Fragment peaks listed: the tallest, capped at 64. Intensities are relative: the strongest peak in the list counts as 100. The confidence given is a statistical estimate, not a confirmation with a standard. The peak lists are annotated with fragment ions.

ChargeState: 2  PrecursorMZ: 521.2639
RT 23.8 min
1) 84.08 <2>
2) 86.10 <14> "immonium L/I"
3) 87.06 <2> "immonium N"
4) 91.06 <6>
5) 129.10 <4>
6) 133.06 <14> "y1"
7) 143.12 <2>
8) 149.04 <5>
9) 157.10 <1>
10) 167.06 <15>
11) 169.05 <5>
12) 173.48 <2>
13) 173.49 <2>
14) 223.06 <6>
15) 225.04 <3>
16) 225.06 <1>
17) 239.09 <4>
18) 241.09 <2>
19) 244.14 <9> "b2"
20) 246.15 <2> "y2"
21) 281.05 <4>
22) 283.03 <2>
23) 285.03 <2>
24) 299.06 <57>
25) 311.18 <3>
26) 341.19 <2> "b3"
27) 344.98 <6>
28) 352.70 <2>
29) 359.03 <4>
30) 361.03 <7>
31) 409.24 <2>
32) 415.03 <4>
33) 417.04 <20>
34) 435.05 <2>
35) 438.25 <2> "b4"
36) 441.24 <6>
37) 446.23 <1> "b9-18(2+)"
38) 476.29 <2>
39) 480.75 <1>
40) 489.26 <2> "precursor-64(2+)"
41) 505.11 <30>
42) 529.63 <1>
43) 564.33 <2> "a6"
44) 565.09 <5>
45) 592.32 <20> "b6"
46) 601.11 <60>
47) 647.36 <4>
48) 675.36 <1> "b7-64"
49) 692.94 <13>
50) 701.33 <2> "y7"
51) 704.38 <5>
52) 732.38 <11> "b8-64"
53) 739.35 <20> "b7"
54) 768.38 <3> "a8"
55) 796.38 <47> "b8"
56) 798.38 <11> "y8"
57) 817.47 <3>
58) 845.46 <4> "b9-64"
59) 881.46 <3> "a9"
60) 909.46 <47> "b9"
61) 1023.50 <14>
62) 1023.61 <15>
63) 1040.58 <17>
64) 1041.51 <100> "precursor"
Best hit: RSPPPGM(ox)GLN
Posterior probability: 99%
Mods: oxidation on M7 | Mass error: +5.7 ppm | Intensity explained: 48% | Protein match: Splicing factor, proline- and glutamine-rich (SFPQ, P23246) | Protein positions: 32-41

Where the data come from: The sample was sourced from Homo sapiens. Sample conditions: run type: fraction series; strain: SK-N-MC expressing HLA-A*02:01; material: cells; health: Ewing sarcoma; treatment: untreated; extract: HLA class I peptides (bb7.2 immunoprecipitation); fraction: 2. Note that the peptides were measured with no protease digestion. Measured on Orbitrap Fusion.